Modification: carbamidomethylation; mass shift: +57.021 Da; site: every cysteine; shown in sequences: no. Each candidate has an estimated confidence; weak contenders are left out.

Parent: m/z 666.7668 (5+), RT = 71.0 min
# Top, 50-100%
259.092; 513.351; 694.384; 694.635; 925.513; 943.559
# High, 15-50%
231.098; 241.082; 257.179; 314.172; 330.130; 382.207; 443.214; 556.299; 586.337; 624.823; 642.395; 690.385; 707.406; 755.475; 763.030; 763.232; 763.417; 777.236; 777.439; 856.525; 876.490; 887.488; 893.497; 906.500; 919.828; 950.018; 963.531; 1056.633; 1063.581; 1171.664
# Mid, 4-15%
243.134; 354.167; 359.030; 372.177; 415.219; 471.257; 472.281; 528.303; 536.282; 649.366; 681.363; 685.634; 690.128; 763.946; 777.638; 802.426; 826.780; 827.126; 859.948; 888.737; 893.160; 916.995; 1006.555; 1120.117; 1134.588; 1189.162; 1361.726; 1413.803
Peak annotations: 513.351 y4; 257.179 y4 2+; 642.395 y5; 755.475 y6; 856.525 y7; 943.559 y8; 472.281 y8 2+; 1056.633 y9; 1171.664 y10; 586.337 y10 2+; 1413.803 y11; 707.406 y11 2+; 763.946 y12 2+; 906.500 y15 2+; 950.018 y16 2+; 1006.555 y17 2+; 1063.581 y18 2+; 1120.117 y19 2+; 893.160 y23 3+; 925.513 y24 3+; 314.172 b3; 443.214 b4; 556.299 b5; 415.219 a4; 528.303 a5; 231.098 int(EE-CO); 241.082 int(EE-H2O); 243.134 int(EL); 259.092 int(EE); 330.130 int(AEE); 354.167 int(EEL-H2O); 372.177 int(EEL); 471.257 int(LK(+114.04)D); 536.282 int(PSLTH); 649.366 int(PSLTHL); 893.497 y23 3+ isotope
Top hit: LAEELPSLTHLNLSGNNLK(+114.04)DISTLEPLKR, probability 99%
Chemical formula: C145H245N41O48
Precursor error: -0.4 ppm
Measured neutral mass: 3328.798 Da

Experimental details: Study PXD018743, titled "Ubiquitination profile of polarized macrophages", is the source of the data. Sample from Mus musculus. Digestion enzyme: trypsin. How were the spectra acquired? On Q Exactive, using HCD.